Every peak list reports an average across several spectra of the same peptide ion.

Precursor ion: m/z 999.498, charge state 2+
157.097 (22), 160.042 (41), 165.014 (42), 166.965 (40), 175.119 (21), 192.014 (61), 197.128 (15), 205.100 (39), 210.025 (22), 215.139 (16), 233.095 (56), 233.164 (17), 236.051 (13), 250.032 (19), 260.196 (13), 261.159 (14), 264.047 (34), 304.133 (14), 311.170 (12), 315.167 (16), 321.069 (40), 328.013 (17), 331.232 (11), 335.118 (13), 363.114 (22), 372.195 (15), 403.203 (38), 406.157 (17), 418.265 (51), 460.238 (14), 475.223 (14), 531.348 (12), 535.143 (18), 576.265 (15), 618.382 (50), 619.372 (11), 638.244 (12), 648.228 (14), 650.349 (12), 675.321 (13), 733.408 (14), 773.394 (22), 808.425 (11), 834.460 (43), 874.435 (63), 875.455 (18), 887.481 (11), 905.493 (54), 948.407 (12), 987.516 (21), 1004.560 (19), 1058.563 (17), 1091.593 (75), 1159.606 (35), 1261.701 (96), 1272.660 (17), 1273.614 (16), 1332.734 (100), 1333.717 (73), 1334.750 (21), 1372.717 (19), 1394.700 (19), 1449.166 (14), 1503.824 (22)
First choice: TMAC[Carbamidomethyl]GI[Dioxidation]AGLSVATDSLSAIK
Confidence: confident
Modified residues: carbamidomethylation on C4 and dioxidation on I6 | Elemental formula: C82H144N22O31S2 | Bonds covered: 14 of 19 | Source protein: PFL-like enzyme TdcE (tdcE, P42632) | Position in protein: 526-545 | Species: Escherichia coli
Fragment annotation:
205.100  a2
233.095  b2
260.196  y2
304.133  b3
331.232  y3
363.114  MAC[Carbamidomethyl] internal
418.265  y4
531.348  y5
618.382  y6
733.408  y7
834.460  y8
887.481  y9-H2O
905.493  y9
1004.560  y10
1091.593  y11
1261.701  y13
1332.734  y14
1333.717  y14 isotope

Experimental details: Taxonomy: Escherichia coli. Dissociation method: HCD.